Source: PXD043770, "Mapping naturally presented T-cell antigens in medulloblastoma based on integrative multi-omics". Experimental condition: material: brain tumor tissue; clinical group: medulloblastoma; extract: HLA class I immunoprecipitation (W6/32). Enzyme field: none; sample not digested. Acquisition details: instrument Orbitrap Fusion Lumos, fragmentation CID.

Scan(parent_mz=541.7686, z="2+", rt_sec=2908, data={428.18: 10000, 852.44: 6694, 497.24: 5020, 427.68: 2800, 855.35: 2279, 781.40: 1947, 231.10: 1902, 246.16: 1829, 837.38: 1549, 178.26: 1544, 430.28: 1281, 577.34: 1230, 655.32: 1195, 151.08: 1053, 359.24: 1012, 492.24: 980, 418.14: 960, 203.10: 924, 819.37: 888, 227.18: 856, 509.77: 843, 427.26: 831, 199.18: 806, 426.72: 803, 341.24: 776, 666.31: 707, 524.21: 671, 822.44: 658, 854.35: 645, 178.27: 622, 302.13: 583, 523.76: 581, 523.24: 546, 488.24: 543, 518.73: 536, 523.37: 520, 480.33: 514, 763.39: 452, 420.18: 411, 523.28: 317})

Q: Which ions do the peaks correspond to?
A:
246.16  y2
359.24  y3
430.28  y4
577.34  y5
781.40  y7
852.44  y8
426.72  y8++
231.10  b2
302.13  b3
837.38  b8
497.24  b9++
819.37  b8-H2O
488.24  b9-H2O++
203.10  a2
509.77  parent-CH4SO++

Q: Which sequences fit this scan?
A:
  TEAGM(ox)FAIRA - 0.99

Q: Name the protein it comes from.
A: 26S proteasome regulatory subunit 10B (PSMC6, P62333), residues 348 to 357; it is shared, with other genes numbering 1.